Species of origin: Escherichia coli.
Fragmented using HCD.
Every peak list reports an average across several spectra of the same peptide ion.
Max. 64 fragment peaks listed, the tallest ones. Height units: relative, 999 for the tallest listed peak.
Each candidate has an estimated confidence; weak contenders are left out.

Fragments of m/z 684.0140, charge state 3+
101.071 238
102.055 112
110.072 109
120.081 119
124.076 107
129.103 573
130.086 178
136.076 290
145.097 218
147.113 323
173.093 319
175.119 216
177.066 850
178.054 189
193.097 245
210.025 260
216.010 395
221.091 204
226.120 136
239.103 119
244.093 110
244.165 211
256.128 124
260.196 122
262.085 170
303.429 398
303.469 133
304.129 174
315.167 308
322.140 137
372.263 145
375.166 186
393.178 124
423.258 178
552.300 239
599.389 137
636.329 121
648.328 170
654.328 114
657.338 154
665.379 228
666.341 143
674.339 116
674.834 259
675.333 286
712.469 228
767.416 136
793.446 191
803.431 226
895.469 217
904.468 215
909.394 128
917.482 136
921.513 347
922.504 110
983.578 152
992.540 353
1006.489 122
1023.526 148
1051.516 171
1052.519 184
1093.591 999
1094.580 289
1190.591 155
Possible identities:
#1 M(ox)NGYNIETQDGVIQVKPK: 0.90
Theoretical neutral mass: 2049.0201 Da; Matched intensity: 19%; Protein match: Outer membrane usher protein FimD (fimD, P30130); Protein positions: 497-514; Taxon: Escherichia coli
Assignments: 101.071 = Q immonium | 102.055 = E immonium | 129.103 = y1-H2O | 130.086 = y1-NH3 | 136.076 = Y immonium | 147.113 = y1 | 244.165 = y2 | 262.085 = b2 | 372.263 = y3 | 599.389 = y5 | 712.469 = y6 | 983.578 = y9